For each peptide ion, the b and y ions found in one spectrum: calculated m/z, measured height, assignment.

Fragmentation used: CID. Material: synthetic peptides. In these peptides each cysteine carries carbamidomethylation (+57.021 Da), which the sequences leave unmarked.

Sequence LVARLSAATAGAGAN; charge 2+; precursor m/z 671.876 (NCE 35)
204.098 2 y2
213.160 2 b2
261.119 11 y3
284.197 2 b3
332.156 6 y4
356.229 1 b7^2
389.178 27 y5
440.298 16 b4
442.272 3 b9^2
460.215 24 y6
477.790 1 b10^2
506.301 6 b11^2
530.281 4 y12^2
541.819 14 b12^2
553.382 26 b5
561.263 60 y7
565.799 26 y13^2
570.330 48 b13^2
605.849 100 b14^2
615.333 9 y14^2
632.300 23 y8
640.414 41 b6
703.337 18 y9
711.451 36 b7
782.488 59 b8
790.369 14 y10
883.536 45 b9
903.453 13 y11
954.573 71 b10
1011.595 18 b11
1059.554 7 y12
1082.632 65 b12
1130.591 15 y13
1139.653 16 b13
1210.690 14 b14
1229.660 1 y14

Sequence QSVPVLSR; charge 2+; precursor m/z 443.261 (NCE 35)
175.119 3 y1
216.098 11 b2
262.151 37 y2
286.182 100 y5^2
315.166 18 b3
335.716 6 y6^2
375.235 36 y3
379.232 1 y7^2
412.219 1 b4
474.303 9 y4
511.287 1 b5
571.356 100 y5
624.372 1 b6
670.425 9 y6
711.404 1 b7
757.457 3 y7

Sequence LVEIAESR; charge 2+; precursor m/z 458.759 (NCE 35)
175.119 1 y1
213.160 37 b2
231.619 1 y4^2
262.151 15 y2
288.161 1 y5^2
342.202 19 b3
352.682 4 y6^2
391.194 13 y3
402.217 1 y7^2
455.286 1 b4
462.231 1 y4
526.324 8 b5
575.315 25 y5
655.366 3 b6
704.357 100 y6
742.398 1 b7
803.426 2 y7

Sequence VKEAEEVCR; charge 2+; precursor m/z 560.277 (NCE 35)
175.119 1 y1
228.171 16 b2
335.150 5 y2
357.213 19 b3
382.174 3 y6^2
428.250 8 b4
434.218 9 y3
473.221 1 b8^2
510.743 35 y8^2
686.336 4 b6
692.303 17 y5
763.340 29 y6
785.404 3 b7
892.383 100 y7
945.435 2 b8
1020.478 1 y8

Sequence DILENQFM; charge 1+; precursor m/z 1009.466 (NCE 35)
297.127 1 y2
342.202 2 b3
425.185 2 y3
471.245 5 b4
539.228 9 y4
585.288 5 b5
668.271 10 y5
713.346 47 b6
781.355 23 y6
860.415 100 b7
894.439 1 y7

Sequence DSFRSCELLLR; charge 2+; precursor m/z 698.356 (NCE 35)
203.066 1 b2
288.203 1 y2
297.138 1 b5^2
322.211 1 y5^2
350.135 1 b3
377.153 1 b6^2
401.287 2 y3
402.226 1 y6^2
441.674 1 b7^2
498.216 1 b8^2
506.236 2 b4
514.371 10 y4
523.792 1 y8^2
554.758 1 b9^2
593.268 1 b5
597.327 3 y9^2
611.300 1 b10^2
640.843 100 y10^2
643.414 3 y5
753.298 1 b6
803.444 3 y6
882.341 8 b7
890.476 13 y7
995.425 4 b8
1046.578 1 y8
1108.509 6 b9
1193.646 2 y9
1221.593 7 b10
1280.678 1 y10

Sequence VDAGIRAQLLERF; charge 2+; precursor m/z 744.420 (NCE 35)
215.103 1 b2
286.140 1 b3
322.187 2 y2
342.195 1 b7^2
343.161 1 b4
403.232 1 y6^2
406.225 1 b8^2
451.230 1 y3
456.245 1 b5
516.801 1 y8^2
519.309 1 b10^2
564.314 13 y4
573.343 1 y9^2
601.854 1 y10^2
612.346 1 b6
637.372 100 y11^2
661.881 3 b12^2
677.398 1 y5
683.383 1 b7
694.886 1 y12^2
805.457 1 y6
811.442 1 b8
876.494 2 y7
924.526 1 b9
1032.595 1 y8
1037.610 1 b10
1166.653 2 b11
1273.738 1 y11
1322.754 1 b12
1388.765 1 y12

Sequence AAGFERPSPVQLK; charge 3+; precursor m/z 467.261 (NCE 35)
143.081 3 b2
147.113 1 y1
200.103 1 b3
244.166 1 y4^2
260.197 1 y2
292.692 1 y5^2
316.661 1 b6^2
336.208 1 y6^2
347.171 1 b4
365.188 1 b7^2
384.734 1 y7^2
388.255 1 y3
408.704 1 b8^2
457.230 1 b9^2
462.785 1 y8^2
476.214 1 b5
487.324 1 y4
506.764 1 b10^2
527.306 7 y9^2
570.793 1 b11^2
584.377 1 y5
600.840 3 y10^2
627.336 1 b12^2
629.351 100 y11^2
632.315 1 b6
664.870 7 y12^2
671.409 1 y6
729.368 1 b7
768.461 1 y7
816.400 1 b8
1140.580 1 b11

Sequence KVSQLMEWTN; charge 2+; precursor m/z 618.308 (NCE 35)
228.171 7 b2
234.108 28 y2
315.203 9 b3
344.197 2 b6^2
420.188 42 y3
443.261 13 b4
501.758 10 b8^2
549.230 57 y4
552.281 58 b9^2
556.345 55 b5
680.271 44 y5
687.386 100 b6
793.355 22 y6
816.428 83 b7
921.413 13 y7
1002.508 71 b8
1008.445 20 y8
1103.555 75 b9
1107.514 7 y9

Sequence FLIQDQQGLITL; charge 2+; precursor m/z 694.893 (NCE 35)
233.150 46 y2
261.160 8 b2
346.234 19 y3
374.244 8 b3
459.318 1 y4
502.302 14 b4
516.339 10 y5
617.329 8 b5
644.398 13 y6
745.388 11 b6
772.456 5 y7
873.446 17 b7
887.483 16 y8
930.468 6 b8
1015.542 16 y9
1043.552 56 b9
1128.626 2 y10
1156.636 100 b10
1241.710 1 y11
1257.684 2 b11